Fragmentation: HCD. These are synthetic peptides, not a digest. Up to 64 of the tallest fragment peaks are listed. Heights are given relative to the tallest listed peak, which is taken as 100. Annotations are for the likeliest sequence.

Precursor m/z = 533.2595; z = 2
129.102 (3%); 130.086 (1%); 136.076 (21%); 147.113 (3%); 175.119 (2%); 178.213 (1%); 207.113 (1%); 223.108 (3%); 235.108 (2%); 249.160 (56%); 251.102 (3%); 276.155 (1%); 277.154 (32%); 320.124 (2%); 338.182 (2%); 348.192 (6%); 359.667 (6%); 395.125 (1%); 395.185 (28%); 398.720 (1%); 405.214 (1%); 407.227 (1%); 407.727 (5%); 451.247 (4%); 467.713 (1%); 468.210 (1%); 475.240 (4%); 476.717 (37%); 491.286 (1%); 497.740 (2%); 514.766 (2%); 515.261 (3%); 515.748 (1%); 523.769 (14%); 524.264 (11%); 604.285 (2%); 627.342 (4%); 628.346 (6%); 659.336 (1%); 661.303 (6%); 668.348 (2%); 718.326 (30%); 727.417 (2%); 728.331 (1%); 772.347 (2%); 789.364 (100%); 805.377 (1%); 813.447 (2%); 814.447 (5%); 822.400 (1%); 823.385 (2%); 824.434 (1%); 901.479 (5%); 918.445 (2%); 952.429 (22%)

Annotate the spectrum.
y1 +R at 175.119 | y2 +Y at 338.182 | y3 +H at 475.240 | y4 +E at 604.285 | y5 +G at 661.303 | y6 +G at 718.326 | y6²⁺ at 359.667 | y7 +A at 789.364 | y7²⁺ at 395.185 | y8 +Y at 952.429 | y8²⁺ at 476.717 | b2 +IY at 277.154 | b3 +A at 348.192 | b4 +G at 405.214 | b7 +GEH at 728.331 | y8-H2O²⁺ at 467.713 | a2 at 249.160 | int(YA-CO) at 207.113 | int(YA) at 235.108 | Y immonium at 136.076 | y8-H2O²⁺+i at 468.210

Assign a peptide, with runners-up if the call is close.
{"IYAGGEHYR": "near certain"}

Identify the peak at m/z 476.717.
For m/z 476.717, the assignment is y8²⁺: the last 8 residues (YAGGEHYR), charge 2+.

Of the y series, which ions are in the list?
y1, y2, y3, y4, y5, y6, y7 and y8.